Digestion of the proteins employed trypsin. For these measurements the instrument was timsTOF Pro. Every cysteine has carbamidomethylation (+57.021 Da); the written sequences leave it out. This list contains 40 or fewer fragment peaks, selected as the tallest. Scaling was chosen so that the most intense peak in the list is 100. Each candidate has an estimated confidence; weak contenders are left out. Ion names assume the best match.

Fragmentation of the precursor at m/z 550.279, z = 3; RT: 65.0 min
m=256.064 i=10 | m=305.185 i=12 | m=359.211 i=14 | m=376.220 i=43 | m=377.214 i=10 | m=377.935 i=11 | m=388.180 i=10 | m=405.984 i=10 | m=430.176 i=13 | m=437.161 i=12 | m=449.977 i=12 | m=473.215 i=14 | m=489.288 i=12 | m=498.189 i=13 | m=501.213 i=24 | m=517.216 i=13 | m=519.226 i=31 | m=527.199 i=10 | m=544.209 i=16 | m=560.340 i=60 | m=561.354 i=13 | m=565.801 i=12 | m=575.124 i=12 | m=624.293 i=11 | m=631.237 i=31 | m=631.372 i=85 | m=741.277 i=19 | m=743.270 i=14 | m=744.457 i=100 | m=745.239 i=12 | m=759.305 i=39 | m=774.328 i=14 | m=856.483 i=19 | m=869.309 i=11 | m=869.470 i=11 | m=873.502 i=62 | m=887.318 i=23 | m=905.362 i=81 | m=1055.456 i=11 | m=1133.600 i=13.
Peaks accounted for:
m/z 305.19: y3
m/z 376.22: y4
m/z 388.18: int. TNTA
m/z 430.18: b4-H2O
m/z 501.21: b5-H2O
m/z 519.23: b5
m/z 560.34: y6
m/z 565.80: y11²⁺
m/z 631.24: b6-NH3
m/z 631.37: y7
m/z 744.46: y8
m/z 759.31: b7-NH3
m/z 856.48: y9-NH3
m/z 873.50: y9
m/z 905.36: b8
Best candidate: MTNTAEQEIAALASAK - 0.90
PTMs: none; Formula: C68H117N19O26S; Intensity explained: 66%; Observed mass: 1647.815 Da; Order not shown by the fragments: M1-A5, E6-Q7, A11-L12, S14-K16